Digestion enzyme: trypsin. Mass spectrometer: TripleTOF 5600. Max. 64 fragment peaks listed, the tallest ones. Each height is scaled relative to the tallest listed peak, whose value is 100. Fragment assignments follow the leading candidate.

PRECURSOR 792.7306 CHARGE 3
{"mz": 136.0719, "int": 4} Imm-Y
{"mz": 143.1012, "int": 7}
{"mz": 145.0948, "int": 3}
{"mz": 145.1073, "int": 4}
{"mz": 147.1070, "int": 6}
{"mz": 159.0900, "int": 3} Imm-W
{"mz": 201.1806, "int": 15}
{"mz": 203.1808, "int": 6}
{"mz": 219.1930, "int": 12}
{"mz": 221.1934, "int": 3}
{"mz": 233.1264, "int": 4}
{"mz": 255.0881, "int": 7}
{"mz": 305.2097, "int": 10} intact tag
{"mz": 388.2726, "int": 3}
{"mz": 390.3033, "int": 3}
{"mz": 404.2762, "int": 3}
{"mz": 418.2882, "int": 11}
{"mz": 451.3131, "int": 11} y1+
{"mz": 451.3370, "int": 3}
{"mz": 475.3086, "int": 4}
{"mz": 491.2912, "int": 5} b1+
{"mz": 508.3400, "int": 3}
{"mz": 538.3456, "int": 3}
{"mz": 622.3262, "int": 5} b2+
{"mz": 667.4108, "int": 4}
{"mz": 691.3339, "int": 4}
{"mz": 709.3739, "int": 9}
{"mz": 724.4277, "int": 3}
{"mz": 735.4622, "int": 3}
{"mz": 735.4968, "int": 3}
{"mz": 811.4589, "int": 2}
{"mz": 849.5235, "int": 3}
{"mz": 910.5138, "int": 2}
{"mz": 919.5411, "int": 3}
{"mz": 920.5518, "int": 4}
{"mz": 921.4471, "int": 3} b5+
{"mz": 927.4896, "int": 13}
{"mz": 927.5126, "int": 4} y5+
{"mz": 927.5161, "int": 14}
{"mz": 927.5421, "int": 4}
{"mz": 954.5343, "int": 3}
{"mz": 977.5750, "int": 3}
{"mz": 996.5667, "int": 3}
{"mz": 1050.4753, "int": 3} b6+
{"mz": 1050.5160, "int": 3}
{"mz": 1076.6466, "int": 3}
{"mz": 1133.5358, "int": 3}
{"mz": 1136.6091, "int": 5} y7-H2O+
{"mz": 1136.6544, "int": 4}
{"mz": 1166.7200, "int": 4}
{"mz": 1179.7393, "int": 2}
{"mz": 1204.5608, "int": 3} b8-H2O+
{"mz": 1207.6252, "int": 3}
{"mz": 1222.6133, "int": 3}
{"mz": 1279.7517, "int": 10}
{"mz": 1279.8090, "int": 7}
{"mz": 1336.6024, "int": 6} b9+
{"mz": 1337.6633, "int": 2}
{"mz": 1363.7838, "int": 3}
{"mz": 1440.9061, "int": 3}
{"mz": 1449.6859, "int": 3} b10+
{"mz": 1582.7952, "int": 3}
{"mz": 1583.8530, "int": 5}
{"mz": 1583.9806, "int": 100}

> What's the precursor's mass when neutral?
Result 2375.170 Da; calc: (m/z − 1.00728) × 3.

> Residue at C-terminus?
K (lysine).

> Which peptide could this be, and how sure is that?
{"(+304.21)-WMSPDETANIPYSEK(+304.21)": "secure, 98%"}

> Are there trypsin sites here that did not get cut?
Zero.